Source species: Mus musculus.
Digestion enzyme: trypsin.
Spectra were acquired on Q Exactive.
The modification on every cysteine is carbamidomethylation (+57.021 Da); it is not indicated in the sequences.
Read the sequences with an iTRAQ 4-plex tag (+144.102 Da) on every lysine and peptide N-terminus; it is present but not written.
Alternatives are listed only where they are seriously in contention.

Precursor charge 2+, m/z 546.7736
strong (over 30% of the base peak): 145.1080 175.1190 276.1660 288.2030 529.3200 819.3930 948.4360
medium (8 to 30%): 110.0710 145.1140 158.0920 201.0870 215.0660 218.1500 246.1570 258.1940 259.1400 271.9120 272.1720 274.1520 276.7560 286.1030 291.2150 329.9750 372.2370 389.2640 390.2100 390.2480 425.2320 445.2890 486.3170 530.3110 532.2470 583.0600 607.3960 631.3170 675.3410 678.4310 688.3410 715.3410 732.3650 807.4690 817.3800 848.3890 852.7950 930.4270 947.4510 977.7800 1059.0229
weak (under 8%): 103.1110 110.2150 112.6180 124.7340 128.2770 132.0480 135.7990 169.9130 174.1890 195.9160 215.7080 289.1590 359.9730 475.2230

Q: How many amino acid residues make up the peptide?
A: Residue count: 10.

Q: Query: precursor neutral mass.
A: Evaluating 2 × (m/z − 1.00728) gives 1091.533 Da.

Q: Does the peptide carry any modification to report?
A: None to report.

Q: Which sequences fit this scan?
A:
  ESGGGVGETR (confidence 0.99)

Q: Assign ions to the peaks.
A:
145.1080	cleaved tag
158.0920	y1-NH3
175.1190	y1
246.1570	a1
259.1400	y2-NH3
274.1520	b1
276.1660	y2
390.2100	a3
475.2230	b4
532.2470	b5
631.3170	b6
675.3410	y7
688.3410	b7
715.3410	y8-NH3
732.3650	y8
817.3800	b8
819.3930	y9

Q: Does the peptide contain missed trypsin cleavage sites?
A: There are none.

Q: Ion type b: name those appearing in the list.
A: b1, b4, b5, b6, b7 and b8.

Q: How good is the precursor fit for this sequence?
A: Expected m/z 546.7737; deviation -0.2 ppm.